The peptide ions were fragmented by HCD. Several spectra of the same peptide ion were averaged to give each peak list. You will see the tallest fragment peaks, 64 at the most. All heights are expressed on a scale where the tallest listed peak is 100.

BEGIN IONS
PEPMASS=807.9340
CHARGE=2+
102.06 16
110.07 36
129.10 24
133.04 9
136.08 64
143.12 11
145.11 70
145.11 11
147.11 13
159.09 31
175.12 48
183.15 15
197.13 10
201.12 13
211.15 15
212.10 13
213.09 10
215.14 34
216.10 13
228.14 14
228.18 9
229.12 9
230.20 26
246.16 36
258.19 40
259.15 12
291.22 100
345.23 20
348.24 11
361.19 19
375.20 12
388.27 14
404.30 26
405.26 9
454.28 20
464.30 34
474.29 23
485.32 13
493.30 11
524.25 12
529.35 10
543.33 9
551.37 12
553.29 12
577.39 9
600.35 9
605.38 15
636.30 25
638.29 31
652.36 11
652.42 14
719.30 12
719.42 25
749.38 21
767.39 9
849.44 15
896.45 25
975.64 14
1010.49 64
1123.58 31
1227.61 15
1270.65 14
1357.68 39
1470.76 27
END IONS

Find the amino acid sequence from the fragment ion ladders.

The precursor m/z of 807.9340 at charge 2+ translates to a neutral mass of 1613.853 Da.

y series read C-terminus first; origin at water plus a proton (19.018):
y1 175.12: +156.10 = R
y2 246.16: +71.04 = A
y3 375.20: +129.04 = E
y? 636.30: +261.10 = maybe F + N; order not shown
y? 749.38: +113.08 = L/I
y? 896.45: +147.07 = F
y? 1010.49: +114.04 = N
y? 1123.58: +113.09 = L/I
y? 1270.65: +147.07 = F
y? 1357.68: +87.03 = S
Mass difference, last y ion to MH+: 257.18 = L/I with the terminal +144.10

The b series is read from the N-terminus and starts from a proton (1.007):
b1 258.19: +257.18 = L/I with the terminal +144.10
b2 345.23: +87.04 = S
b4 605.38: +260.15 = maybe F + L/I; order not shown
b5 719.42: +114.04 = N

The steps fix [iTRAQ4plex]-LSFLNFL(261.10 Da)EAR, where a mass stands for residues that they leave open. L is written for L/I.

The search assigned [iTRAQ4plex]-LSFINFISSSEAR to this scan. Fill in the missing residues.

SSS accounts for the 261.10 gap (calc. 261.096).
Calculated mass 1613.854 Da; observed 1613.853 Da.

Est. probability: 99%
Peak labels: imm(E) = 102.06, whole tag = 145.11, y1 = 175.12, a1 = 230.20, y2 = 246.16, b1 = 258.19, b2 = 345.23, y3 = 375.20, a3 = 464.30, b3-H2O = 474.29, y10-H2O^2 = 553.29, a4 = 577.39, b4 = 605.38, y6 = 636.30, b5 = 719.42, y7 = 749.38, y8 = 896.45, y9 = 1010.49, y10 = 1123.58, y11 = 1270.65, y12 = 1357.68